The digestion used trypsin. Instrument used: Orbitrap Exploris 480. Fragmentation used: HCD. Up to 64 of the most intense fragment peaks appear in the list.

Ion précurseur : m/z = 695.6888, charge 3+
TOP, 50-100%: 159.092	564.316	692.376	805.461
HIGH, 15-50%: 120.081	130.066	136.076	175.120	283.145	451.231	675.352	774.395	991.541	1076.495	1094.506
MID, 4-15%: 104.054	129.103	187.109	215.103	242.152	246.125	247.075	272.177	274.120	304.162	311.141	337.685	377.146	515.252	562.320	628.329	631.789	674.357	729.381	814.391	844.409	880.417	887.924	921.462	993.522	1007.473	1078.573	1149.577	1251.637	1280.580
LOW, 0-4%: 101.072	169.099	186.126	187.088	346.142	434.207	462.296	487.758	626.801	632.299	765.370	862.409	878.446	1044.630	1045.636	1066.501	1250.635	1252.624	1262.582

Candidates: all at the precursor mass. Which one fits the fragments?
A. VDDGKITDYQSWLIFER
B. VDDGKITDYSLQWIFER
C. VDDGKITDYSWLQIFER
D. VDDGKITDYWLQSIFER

Candidate C: VDDGKITDYSWLQIFER. Compare the matched b and y ions: 12 for A, 14 for B, 16 for C and 12 for D.

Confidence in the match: 0.99
Peak assignments:
- 101.072: imm Q
- 120.081: imm F
- 136.076: imm Y
- 159.092: imm W
- 175.120: y1+
- 186.126: GK internal
- 187.109: a2+
- 215.103: b2+
- 242.152: LQ internal
- 246.125: SW-CO internal
- 274.120: SW internal
- 304.162: y2+
- 337.685: y5-H2O++
- 434.207: y3-NH3+
- 451.231: y3+
- 487.758: y7-NH3++
- 515.252: b5+
- 564.316: y4+
- 628.329: b6+
- 631.789: b11-H2O++
- 675.352: y5-NH3+
- 692.376: y5+
- 729.381: b7+
- 805.461: y6+
- 844.409: b8+
- 991.541: y7+
- 1007.473: b9+
- 1076.495: b10-H2O+
- 1078.573: y8+
- 1094.506: b10+
- 1262.582: b11-H2O+
- 1280.580: b11+